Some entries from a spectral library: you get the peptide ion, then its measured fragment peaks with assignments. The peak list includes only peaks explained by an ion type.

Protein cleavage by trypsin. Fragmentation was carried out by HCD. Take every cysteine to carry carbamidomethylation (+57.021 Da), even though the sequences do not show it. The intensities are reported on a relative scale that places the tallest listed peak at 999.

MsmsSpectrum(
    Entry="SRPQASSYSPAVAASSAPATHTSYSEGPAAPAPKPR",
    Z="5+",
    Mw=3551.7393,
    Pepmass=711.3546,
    mz=[169.097, 171.113, 226.118, 226.154, 240.134, 244.140, 256.128, 268.165, 333.208, 452.771, 473.721, 482.726, 497.318, 522.248, 531.252, 566.772, 616.306, 627.320, 642.821, 645.660, 645.995, 651.824, 665.407, 669.341, 687.343, 698.350, 707.951, 708.155, 708.351, 708.555, 714.351, 727.361, 730.859, 736.443, 751.040, 774.718, 807.743, 863.770, 864.106, 877.415, 904.537, 936.452, 946.436, 961.564, 964.446, 967.985, 1104.543, 1132.535],
    intensity=[402, 117, 123, 79, 97, 82, 104, 128, 245, 125, 99, 267, 293, 79, 135, 320, 448, 96, 76, 305, 413, 534, 999, 205, 349, 318, 150, 275, 121, 84, 105, 700, 126, 135, 601, 468, 202, 132, 334, 210, 82, 171, 203, 115, 549, 305, 84, 372],
    ion=["int(PA)", "int(AV)", "int(PQ)", "int(PK)", "int(APA)", "b2", "int(SPA)", "int(PAV)", "y6++", "y9++", "b9-H2O++", "b9++", "y4", "b10-H2O++", "b10++", "b11++", "b12++", "b6", "b13-H2O++", "y19+++", "y19+++ isotope", "b13++", "y6", "y20+++", "b14++", "y21+++", "precursor-NH3^5", "precursor-NH3^5 isotope", "precursor-NH3^5 2nd isotope", "precursor-NH3^5 3rd isotope", "b7", "y22+++", "b15++", "y7", "y23+++", "y24+++", "y25+++", "y27+++", "y27+++ isotope", "b8", "y9", "a9", "b9-H2O", "y10", "b9", "y19++", "a11", "b11"]
)
Conf.: 0.99

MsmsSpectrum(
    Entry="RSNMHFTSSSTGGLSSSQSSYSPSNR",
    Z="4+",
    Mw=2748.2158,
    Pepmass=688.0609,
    mz=[157.061, 175.071, 175.119, 216.098, 237.127, 251.103, 313.645, 387.180, 437.703, 456.220, 473.246, 489.223, 515.729, 517.573, 517.907, 559.246, 560.278, 609.770, 626.281, 638.279, 647.289, 666.792, 675.796, 683.559, 683.809, 723.340, 732.336, 759.666, 766.849, 767.350, 773.347, 775.853, 810.372, 819.370, 853.885, 897.405, 926.914, 1004.939, 1013.947, 1025.461, 1350.587],
    intensity=[109, 115, 193, 129, 177, 102, 194, 115, 236, 105, 940, 194, 99, 154, 167, 122, 946, 120, 347, 177, 416, 155, 922, 381, 349, 662, 512, 114, 116, 140, 153, 320, 863, 183, 124, 999, 147, 197, 100, 223, 96],
    ion=["int(SS-H2O)", "int(SS)", "y1", "int(SQ)", "y4++", "int(SY)", "b5++", "b6++", "b7++", "y4-NH3", "y4", "b4", "b9-H2O++", "b15+++", "b15+++ isotope", "b10-H2O++", "y5", "b11-H2O++", "b5", "b12-H2O++", "b12++", "b13-H2O++", "b13++", "precursor-H2O++++", "precursor-NH3++++", "y6", "b14++", "b22+++", "b15-H2O++", "b15-H2O++ isotope", "b6", "b15++", "y7", "b16++", "b17-H2O++", "y8", "b18++", "b20-H2O++", "b20++", "y9", "b13"]
)
Conf.: 0.99